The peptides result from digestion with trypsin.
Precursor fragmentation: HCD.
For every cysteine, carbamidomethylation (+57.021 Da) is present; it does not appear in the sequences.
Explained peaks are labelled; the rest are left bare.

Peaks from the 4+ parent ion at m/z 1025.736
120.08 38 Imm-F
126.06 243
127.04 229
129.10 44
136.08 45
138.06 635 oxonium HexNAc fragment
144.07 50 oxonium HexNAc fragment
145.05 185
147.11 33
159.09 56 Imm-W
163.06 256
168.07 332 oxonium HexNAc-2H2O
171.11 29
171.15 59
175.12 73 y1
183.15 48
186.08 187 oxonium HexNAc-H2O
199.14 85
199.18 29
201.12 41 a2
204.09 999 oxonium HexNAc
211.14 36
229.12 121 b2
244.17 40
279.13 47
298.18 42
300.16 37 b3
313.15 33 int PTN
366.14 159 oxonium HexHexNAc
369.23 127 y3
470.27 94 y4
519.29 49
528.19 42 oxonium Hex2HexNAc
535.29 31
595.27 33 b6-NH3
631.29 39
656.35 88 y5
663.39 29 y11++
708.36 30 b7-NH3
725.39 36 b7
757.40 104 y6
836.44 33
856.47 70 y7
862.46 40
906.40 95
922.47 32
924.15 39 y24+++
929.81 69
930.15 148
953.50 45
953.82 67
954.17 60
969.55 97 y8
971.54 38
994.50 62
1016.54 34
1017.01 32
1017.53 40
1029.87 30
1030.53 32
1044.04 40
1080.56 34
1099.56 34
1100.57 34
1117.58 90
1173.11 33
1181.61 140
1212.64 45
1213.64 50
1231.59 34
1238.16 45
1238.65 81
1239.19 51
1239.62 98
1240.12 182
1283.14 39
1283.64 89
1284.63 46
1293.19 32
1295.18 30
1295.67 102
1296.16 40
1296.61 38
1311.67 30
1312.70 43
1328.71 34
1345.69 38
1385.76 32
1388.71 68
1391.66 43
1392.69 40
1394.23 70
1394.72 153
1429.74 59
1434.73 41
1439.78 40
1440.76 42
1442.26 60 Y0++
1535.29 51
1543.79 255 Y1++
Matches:
1. LDAPTNLQFVN(HexNAc2Hex5)ETDRTVLVTWTPPR - 90%
Monoisotopic mass: 4098.9155 Da
Precursor neutral mass: 4098.915 Da